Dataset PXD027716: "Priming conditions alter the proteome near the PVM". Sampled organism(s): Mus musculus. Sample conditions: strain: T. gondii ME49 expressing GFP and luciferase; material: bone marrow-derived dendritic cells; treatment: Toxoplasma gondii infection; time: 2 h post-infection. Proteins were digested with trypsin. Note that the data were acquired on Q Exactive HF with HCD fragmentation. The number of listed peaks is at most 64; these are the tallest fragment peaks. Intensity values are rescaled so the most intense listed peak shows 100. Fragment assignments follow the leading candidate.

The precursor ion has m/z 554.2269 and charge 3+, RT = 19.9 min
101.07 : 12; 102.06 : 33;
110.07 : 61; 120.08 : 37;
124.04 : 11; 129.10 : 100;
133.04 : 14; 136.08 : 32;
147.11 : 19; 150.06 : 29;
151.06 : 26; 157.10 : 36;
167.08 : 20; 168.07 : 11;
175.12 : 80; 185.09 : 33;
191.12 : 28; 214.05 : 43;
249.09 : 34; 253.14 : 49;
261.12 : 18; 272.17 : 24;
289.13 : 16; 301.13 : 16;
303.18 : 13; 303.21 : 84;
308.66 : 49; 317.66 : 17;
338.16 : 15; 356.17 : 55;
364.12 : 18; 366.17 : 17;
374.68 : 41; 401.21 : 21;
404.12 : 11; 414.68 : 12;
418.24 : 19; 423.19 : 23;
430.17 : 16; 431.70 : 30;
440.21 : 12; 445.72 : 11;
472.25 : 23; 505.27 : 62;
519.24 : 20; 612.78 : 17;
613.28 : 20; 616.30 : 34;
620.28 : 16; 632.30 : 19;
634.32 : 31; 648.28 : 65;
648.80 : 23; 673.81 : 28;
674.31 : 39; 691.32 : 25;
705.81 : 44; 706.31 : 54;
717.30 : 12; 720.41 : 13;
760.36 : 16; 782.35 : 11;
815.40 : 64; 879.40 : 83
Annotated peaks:
mz,ion
102.06,immonium E
110.07,immonium H
120.08,immonium F
136.08,immonium Y
175.12,y1
191.12,a2
253.14,y4^2
301.13,internal HY
303.21,y2
308.66,y5-H2O^2
317.66,y5^2
338.16,b3-H2O
356.17,b3
366.17,y6-NH3^2
374.68,y6^2
401.21,y3-NH3
418.24,y3
423.19,y7-NH3^2
430.17,internal HYE
431.70,y7^2
505.27,y4
519.24,b4
616.30,y5-H2O
620.28,a5
634.32,y5
648.28,b5
Peptide call: AFHYEC[Trioxidation]NNESDKR [highly likely]
Modifications: trioxidation on C6
Elemental formula: C67H97N21O27S
Calculated mass: 1659.6583 Da
Precursor error: +0.3 ppm
Cleavages seen: 10 of 12
Protein: Rho GTPase-activating protein 45 (Arhgap45, Q3TBD2)
Location: 188-200
Protein's organism: Mus musculus
Observed mass: 1659.659 Da
Residues the ladder does not order: A1-H3